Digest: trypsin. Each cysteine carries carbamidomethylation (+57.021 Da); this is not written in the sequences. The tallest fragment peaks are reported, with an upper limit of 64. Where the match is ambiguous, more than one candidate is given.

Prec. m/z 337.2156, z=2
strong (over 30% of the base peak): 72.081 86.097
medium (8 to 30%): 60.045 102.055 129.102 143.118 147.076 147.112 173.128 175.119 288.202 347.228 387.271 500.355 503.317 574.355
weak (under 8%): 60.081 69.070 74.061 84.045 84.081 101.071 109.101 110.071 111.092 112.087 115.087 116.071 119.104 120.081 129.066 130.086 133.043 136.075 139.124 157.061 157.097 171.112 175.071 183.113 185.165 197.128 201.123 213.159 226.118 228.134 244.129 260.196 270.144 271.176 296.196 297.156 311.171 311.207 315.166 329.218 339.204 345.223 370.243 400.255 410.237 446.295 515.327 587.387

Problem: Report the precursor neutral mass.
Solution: A neutral mass of 672.417 Da follows from (m/z − 1.00728) × 2.

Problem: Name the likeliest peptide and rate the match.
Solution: VAGVSLK
Est. probability: 99%

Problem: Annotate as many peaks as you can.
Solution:
60.045: imm. S
72.081: imm. V
84.081: imm. K-NH3
86.097: imm. L/I
101.071: internal AG-CO
129.066: internal AG
129.102: y1-H2O
130.086: y1-NH3
143.118: a2
147.112: y1
157.097: internal GV
171.112: b2
173.128: internal SL-CO
183.113: internal SL-H2O
201.123: internal SL
226.118: internal GVS-H2O
228.134: b3
244.129: internal GVS
260.196: y2
315.166: internal AGVS
329.218: y3-H2O
347.228: y3
446.295: y4
503.317: y5
574.355: y6

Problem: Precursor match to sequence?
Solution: With a calculated m/z of 337.2158, the error comes to -0.6 ppm.